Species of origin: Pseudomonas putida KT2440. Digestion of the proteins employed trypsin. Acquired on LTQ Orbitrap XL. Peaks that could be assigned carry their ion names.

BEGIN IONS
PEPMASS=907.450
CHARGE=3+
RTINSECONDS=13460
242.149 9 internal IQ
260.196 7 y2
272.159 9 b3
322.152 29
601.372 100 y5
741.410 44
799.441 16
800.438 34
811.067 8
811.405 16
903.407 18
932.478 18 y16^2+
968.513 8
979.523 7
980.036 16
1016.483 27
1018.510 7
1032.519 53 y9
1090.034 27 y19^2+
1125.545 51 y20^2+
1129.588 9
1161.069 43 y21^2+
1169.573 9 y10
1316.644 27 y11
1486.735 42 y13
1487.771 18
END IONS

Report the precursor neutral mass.
With 1.00728 as the proton mass, (m/z − 1.00728) × 3 = 2719.328 Da.

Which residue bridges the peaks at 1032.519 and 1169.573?
A residue mass of 137.059, that of histidine (H), matches the observed gap of 137.054.

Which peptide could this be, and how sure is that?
{"TGIQAADEAYTLGLFHDC(+57.02)GVPLMLK": "99%"}

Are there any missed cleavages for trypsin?
Missed sites: 0.

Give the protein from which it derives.
HDOD domain-containing protein (PP_5126, Q88CQ4), residues 129 to 153.